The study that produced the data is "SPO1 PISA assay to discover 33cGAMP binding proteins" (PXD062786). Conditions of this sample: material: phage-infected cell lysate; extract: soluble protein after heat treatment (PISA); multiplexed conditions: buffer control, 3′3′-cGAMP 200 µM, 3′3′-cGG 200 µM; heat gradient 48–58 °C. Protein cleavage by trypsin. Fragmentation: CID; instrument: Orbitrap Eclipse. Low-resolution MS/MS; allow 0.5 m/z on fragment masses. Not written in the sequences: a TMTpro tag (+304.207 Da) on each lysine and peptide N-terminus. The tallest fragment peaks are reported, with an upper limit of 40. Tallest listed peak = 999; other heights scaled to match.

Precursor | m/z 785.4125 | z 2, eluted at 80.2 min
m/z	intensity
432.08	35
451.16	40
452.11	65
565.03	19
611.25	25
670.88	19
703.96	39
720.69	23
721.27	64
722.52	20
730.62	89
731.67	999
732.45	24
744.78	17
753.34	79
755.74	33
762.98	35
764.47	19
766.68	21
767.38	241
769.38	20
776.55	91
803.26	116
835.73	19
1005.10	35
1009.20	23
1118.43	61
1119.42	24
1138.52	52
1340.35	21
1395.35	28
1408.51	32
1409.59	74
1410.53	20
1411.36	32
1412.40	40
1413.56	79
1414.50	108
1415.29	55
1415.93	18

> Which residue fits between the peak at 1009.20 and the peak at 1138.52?
That is a gap of 129.32, so it matches glutamate (E) (residue mass 129.04).

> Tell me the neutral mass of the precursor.
A neutral mass of 1568.810 Da follows from (m/z − 1.00728) × 2.

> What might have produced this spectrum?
{"FLSDQNETGVR": "very strong"}

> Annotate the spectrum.
432.08: y4 | 452.11: b1 | 767.38: b4 | 776.55: precursor-H2O++ | 803.26: y7 | 1009.20: b6 | 1118.43: y10 | 1119.42: y10 isotope | 1138.52: b7

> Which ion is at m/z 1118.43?
m/z 1118.43 represents y10, namely the last 10 residues (LSDQNETGVR), charge 1+.

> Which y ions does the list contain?
y4, y7 and y10.

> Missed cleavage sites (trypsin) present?
None.